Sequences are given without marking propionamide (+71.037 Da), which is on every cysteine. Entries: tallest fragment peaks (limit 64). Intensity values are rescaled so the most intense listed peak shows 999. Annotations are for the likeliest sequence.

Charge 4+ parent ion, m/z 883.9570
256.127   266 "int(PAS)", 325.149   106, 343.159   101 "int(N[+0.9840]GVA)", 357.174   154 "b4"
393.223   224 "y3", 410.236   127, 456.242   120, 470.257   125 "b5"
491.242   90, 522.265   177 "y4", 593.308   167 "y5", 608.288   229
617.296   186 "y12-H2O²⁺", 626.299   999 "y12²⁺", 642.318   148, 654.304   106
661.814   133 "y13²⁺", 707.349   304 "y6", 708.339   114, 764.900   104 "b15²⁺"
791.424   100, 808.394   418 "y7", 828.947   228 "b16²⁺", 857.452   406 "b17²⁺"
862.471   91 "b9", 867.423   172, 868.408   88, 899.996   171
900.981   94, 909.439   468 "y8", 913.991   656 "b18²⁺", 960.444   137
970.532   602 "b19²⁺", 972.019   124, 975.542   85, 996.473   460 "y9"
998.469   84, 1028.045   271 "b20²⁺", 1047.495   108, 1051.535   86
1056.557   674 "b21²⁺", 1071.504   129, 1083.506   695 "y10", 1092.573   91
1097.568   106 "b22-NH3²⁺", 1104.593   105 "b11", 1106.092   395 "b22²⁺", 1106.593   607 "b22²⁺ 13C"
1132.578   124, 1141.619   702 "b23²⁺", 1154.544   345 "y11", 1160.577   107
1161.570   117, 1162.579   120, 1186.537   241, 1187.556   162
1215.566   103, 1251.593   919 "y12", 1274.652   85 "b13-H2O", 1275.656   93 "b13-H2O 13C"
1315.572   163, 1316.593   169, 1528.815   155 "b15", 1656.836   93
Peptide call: DLAGILAHALETSHVQGILN[+0.9840]GVAPASSTTNAEFAR (prob. 0.98)
Modifications: deamidation on N20 | Error: +0.9 ppm | Bond coverage: 22 of 34 | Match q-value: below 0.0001 | Source protein: Epimerase family protein SDR39U1 (SDR39U1, Q17QH8) | Residues: 197-231 | Organism: Bos taurus | Precursor neutral mass: 3531.799 Da | Order taken from the database: D1-G4, L6-A9, L10-E11, T12-V15, F33-R35

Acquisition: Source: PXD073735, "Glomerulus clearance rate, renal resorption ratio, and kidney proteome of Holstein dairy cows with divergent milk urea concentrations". Origin (species): Bos taurus. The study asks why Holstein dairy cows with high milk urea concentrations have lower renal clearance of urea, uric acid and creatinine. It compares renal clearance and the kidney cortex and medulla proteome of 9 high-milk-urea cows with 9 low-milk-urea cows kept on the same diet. Experimental condition: strain: German Holstein; material: kidney cortex and medulla; medium: total mixed ration, 15% crude protein. Proteolysis was carried out with trypsin. The data come from Q Exactive HF.